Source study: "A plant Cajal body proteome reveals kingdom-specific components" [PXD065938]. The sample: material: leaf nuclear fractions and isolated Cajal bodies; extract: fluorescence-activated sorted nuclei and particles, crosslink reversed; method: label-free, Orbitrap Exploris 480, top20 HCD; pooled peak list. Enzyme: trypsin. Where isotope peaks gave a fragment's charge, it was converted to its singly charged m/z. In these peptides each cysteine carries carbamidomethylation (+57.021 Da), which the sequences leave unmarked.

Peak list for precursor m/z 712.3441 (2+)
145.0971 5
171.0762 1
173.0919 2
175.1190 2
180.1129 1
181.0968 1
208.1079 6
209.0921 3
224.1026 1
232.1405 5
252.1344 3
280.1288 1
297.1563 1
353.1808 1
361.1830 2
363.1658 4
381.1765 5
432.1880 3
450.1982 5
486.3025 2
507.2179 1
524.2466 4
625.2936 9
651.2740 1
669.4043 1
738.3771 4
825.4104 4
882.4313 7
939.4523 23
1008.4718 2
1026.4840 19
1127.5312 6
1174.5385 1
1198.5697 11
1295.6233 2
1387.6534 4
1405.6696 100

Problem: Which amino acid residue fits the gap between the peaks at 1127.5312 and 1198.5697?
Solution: The gap is 71.0385, which matches alanine (A), residue mass 71.0371.

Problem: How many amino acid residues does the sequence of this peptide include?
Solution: 14 amino acid residues.

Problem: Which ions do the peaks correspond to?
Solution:
y1 175.1190
y2 232.1405
y3 361.1830
y4 524.2466
y5 625.2936
y6 738.3771
y7 825.4104
y8 882.4313
y9 939.4523
y10 1026.4840
y11 1127.5312
y12 1198.5697
y13 1295.6233
b3 297.1563
y4-NH3 507.2179
y10-H2O 1008.4718
b2-H2O 208.1079
b2-NH3 209.0921
b3-NH3 280.1288
b4-NH3 381.1765
b12-H2O 1174.5385
AT-CO internal 145.0971
AT internal 173.0919

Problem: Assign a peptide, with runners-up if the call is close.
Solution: QPATSGGSITYEGR, 0.99

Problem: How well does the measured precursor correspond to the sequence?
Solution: Against the calculated m/z of 712.3442, the error is -0.2 ppm.

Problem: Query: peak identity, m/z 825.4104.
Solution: The ion y7 accounts for m/z 825.4104: the last 7 residues (SITYEGR), charge 1+.

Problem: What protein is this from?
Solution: AT-hook motif nuclear-localized protein (LOC104215176, A0A1U7VLL0, Nicotiana sylvestris), residues 180 to 193 (shared; other genes: 1).